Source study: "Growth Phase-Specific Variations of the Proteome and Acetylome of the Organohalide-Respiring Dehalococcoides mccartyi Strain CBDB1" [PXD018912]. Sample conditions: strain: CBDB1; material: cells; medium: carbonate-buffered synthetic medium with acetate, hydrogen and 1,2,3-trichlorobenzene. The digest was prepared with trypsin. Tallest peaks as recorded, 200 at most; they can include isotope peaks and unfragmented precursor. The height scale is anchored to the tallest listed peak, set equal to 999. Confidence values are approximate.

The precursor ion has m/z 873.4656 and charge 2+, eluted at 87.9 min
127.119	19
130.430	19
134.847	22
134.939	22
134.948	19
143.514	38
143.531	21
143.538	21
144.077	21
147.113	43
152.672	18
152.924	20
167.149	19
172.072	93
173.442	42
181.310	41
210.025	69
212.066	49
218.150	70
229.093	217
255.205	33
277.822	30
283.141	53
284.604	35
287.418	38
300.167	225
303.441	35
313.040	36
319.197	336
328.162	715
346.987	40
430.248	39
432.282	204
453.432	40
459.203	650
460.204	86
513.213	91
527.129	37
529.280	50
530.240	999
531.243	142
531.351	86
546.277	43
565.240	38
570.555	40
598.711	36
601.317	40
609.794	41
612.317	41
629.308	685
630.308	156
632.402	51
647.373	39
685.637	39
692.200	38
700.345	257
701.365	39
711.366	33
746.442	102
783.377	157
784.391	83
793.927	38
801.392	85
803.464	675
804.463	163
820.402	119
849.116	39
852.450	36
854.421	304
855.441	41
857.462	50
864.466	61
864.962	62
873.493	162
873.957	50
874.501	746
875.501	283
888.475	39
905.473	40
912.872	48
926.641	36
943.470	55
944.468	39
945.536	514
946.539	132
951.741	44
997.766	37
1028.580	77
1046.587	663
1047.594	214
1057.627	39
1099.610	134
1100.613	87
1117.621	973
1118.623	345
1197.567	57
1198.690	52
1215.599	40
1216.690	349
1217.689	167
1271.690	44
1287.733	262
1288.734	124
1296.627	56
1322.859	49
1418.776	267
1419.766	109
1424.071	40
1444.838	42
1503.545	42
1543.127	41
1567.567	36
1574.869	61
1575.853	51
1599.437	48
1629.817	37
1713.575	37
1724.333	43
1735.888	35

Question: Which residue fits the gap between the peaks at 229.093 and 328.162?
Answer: A residue mass of 99.068, that of valine (V), matches the observed gap of 99.069.

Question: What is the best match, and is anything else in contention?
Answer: [Carbamyl]-QGVMAVATAAGNTVITAK
Conf.: high

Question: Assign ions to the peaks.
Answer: 530.240 b5; 1117.621 y12; 328.162 b3; 629.308 b6; 803.464 y8; 1046.587 y11; 459.203 b4; 945.536 y10; 1216.690 y13; 1118.623 y12 M+1; 319.197 y3; 854.421 b9-H2O; 1418.776 y15; 1287.733 y14; 700.345 b7; 300.167 a3; 229.093 b2; 1047.594 y11 M+1; 432.282 y4; 1217.689 y13 M+1; 804.463 y8 M+1; 783.377 b8-H2O; 630.308 b6 M+1; 531.243 b5 M+1; 1099.610 y12-H2O; 946.539 y10 M+1; 1288.734 y14 M+1; 746.442 y7; 172.072 b1; 513.213 b5-NH3; 1100.613 y12-H2O M+1; 460.204 b4 M+1; 531.351 y5; 801.392 b8; 1028.580 y11-H2O; 218.150 y2; 864.962 parent-H2O^2 M+1; 864.466 parent-H2O^2; 1574.869 y17; 1197.567 b13-H2O; 1296.627 b14-H2O; 943.470 b10; 1198.690 y13-H2O; 632.402 y6; 212.066 b2-NH3; 147.113 y1; 601.317 a6; 944.468 b10 M+1; 144.077 a1